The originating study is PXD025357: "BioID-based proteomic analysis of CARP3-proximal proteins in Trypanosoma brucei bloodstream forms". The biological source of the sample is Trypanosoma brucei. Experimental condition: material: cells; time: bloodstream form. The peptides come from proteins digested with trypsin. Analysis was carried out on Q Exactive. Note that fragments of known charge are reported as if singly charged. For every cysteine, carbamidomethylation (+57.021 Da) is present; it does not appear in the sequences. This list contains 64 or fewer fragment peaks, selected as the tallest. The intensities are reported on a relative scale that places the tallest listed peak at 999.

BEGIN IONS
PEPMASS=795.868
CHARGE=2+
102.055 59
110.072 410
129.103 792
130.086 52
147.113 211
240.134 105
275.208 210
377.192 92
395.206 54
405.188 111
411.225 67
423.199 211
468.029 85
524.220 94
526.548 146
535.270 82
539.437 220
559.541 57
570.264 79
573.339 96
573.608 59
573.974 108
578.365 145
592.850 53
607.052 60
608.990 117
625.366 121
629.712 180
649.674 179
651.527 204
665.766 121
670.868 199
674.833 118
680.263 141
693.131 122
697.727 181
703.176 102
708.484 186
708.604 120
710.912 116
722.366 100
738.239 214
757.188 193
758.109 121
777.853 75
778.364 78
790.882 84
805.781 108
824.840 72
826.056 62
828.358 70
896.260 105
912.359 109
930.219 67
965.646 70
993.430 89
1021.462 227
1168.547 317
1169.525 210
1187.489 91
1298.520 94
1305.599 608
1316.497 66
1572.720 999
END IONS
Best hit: EGVHFEETEEEKK
Estimated confidence: high, 99%
Mods: none
Elemental formula: C68H103N17O27
Calculated monoisotopic mass: 1589.7209 Da
Explained intensity: 36%
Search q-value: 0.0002
From protein: Heat shock protein 83 (HSP83, P12861)
Precursor neutral mass: 1589.721 Da
Annotation: a1+ 102.055, Imm-H 110.072, y1-H2O+ 129.103, y1-NH3+ 130.086, y1+ 147.113, y2+ 275.208, a4+ 395.206, b4-H2O+ 405.188, b4+ 423.199, b5+ 570.264, b7+ 828.358, y8+ 1021.462, y9+ 1168.547, b10+ 1187.489, b11-H2O+ 1298.520, y10+ 1305.599